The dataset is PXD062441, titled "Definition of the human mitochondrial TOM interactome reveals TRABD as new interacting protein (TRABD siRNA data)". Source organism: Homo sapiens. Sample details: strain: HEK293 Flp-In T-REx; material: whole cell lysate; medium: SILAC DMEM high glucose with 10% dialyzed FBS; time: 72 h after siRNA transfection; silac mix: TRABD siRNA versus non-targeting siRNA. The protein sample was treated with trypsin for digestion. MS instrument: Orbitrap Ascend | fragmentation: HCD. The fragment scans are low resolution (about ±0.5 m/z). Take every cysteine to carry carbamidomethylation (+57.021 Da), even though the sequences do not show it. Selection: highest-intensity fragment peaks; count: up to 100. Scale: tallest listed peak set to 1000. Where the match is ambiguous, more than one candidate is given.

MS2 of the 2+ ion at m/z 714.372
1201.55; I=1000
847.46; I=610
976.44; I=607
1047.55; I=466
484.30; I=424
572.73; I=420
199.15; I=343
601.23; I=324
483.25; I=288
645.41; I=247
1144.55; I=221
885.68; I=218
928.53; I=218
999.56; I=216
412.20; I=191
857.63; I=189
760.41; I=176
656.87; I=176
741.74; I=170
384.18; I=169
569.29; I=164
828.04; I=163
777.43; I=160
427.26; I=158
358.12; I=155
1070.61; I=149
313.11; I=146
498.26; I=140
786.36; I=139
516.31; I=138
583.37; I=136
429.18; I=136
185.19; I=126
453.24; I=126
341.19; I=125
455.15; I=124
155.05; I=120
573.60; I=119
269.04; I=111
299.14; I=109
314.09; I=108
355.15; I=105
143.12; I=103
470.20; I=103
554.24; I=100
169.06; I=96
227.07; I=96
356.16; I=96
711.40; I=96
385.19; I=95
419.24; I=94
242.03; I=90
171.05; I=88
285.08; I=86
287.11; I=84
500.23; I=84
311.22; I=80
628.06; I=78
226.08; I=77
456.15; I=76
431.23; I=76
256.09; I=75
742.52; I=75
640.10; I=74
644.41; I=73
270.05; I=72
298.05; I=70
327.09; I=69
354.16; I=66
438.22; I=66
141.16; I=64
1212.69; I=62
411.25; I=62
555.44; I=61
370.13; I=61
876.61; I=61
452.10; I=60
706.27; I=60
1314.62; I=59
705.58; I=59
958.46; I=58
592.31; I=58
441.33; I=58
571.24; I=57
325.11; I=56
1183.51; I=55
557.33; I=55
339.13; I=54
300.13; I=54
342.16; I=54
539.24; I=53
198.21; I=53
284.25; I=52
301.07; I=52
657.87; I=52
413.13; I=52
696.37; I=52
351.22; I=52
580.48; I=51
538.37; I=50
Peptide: ILGPAESDEFLAR[Label:13C(6)15N(4)]
ID confidence: very high
PTMs: a heavy SILAC label on R13; Monoisotopic mass: 1426.7332 Da; Backbone bonds with an ion: 11 of 12; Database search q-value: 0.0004; Protein's organism: Homo sapiens; Order taken from the database: F10-L11
Fragment matches: y1 = 185.19, a2 = 199.15, b2 = 227.07, y2 = 256.09, b3 = 284.25, y3-H2O = 351.22, y4-H2O = 498.26, y4 = 516.31, y10++ = 572.73, y11++ = 601.23, y5 = 645.41, p-H2O++ = 705.58, y6 = 760.41, y7 = 847.46, y8-H2O = 958.46, y8 = 976.44, y9 = 1047.55, y10 = 1144.55, y11-H2O = 1183.51, y11 = 1201.55, y12 = 1314.62